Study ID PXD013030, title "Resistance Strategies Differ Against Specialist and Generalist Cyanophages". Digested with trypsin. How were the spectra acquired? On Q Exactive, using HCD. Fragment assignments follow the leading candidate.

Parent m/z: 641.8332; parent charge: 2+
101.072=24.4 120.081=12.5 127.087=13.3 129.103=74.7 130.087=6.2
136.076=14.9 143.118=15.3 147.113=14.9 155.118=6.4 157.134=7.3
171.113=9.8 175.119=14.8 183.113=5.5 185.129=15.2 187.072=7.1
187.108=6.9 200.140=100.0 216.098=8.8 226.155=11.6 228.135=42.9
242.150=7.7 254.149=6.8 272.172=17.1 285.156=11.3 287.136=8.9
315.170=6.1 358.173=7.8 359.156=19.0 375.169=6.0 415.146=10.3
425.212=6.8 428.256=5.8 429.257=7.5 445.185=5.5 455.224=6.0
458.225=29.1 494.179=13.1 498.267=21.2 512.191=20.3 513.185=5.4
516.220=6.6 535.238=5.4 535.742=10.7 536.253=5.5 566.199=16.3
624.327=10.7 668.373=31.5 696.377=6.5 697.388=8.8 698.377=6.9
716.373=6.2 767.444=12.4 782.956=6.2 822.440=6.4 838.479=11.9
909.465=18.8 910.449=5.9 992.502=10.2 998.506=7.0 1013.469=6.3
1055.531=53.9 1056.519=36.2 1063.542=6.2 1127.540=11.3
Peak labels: 175.119 y1 | 272.172 y2 | 498.267 y4 | 668.373 y6 | 767.444 y7 | 838.479 y8 | 998.506 y9 | 1055.531 y10 | 228.135 b2 | 285.156 b3 | 445.185 b4 | 516.220 b5 | 101.072 a1 | 200.140 a2
Peptide matches:
1. (+57.02)-AVGC(+57.02)AVGLPEPR - 65%
Neutral mass: 1281.652 Da